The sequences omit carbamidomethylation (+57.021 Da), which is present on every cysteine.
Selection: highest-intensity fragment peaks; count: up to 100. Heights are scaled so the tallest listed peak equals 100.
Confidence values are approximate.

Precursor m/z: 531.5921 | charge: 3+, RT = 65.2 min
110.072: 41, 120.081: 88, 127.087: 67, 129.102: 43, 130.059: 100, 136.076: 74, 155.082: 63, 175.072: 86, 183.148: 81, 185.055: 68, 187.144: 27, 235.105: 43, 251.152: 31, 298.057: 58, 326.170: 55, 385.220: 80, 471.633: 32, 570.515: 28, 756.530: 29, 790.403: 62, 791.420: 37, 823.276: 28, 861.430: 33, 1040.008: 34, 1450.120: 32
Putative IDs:
* DSGPIDFAYEIHTK - 0.60
Neutral mass: 1591.754 Da
Matched peaks: 110.072 Imm-H, 120.081 Imm-F, 127.087 GP-CO internal, 129.102 y1-H2O+, 136.076 Imm-Y, 155.082 GP internal, 175.072 a2+, 185.055 b2-H2O+, 251.152 IH internal, 326.170 PID internal, 385.220 y3+, 790.403 y6+, 861.430 y7+

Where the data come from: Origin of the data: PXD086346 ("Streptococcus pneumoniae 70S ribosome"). Taxon: Streptococcus pneumoniae TIGR4. Experimental condition: strain: TIGR4; material: purified 70S ribosome; genotype: wild type; extract: in-gel trypsin digest, three gel slices. Proteins were proteolysed with trypsin. Spectrometer: Q Exactive HF.